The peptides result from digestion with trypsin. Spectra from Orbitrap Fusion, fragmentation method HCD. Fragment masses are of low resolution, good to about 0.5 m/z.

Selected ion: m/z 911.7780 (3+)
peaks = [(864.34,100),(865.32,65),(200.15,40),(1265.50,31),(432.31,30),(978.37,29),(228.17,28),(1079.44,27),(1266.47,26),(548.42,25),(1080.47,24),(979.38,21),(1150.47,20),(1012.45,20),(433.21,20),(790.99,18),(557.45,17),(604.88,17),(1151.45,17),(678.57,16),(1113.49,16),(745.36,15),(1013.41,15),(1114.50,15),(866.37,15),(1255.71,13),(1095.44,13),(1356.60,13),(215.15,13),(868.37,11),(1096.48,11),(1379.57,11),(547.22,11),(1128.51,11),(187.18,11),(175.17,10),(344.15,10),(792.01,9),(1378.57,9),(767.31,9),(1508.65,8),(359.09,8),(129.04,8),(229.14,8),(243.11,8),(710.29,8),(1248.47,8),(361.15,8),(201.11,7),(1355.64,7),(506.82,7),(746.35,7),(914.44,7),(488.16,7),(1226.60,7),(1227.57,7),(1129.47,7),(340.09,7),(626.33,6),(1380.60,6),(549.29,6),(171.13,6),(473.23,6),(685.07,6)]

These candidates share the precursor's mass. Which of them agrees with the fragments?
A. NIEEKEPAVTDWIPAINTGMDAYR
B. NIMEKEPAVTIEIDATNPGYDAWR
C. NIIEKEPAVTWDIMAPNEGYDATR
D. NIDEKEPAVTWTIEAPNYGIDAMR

Answer: B
Count the b and y ions that match: 4 for A, 24 for B, 5 for C and 4 for D.

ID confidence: 0.99
Fragment annotation: {"175.17": "y(1)+ +R", "361.15": "y(2)+ +W", "432.31": "y(3)+ +A", "547.22": "y(4)+ +D", "710.29": "y(5)+ +Y", "767.31": "y(6)+ +G", "864.34": "y(7)+ +P", "978.37": "y(8)+ +N", "1079.44": "y(9)+ +T", "1150.47": "y(10)+ +A", "1265.50": "y(11)+ +D", "1378.57": "y(12)+ +I", "228.17": "b(2)+ +NI", "359.09": "b(3)+ +M", "488.16": "b(4)+ +E", "506.82": "b(9)++", "1113.49": "b(10)+ +T", "557.45": "b(10)++", "1226.60": "b(11)+ +I", "1355.64": "b(12)+ +E", "678.57": "b(12)++", "344.15": "y(2)-NH3+", "1248.47": "y(11)-NH3+", "1095.44": "b(10)-H2O+", "200.15": "a(2)+", "745.36": "b(6)+ or y(13)-H2O++", "1012.45": "b(9)+ or b(19)++", "865.32": "y(7)+ 13C", "979.38": "y(8)+ 13C", "1080.47": "y(9)+ 13C", "1227.57": "b(11)+ 13C", "1266.47": "y(11)+ 13C"}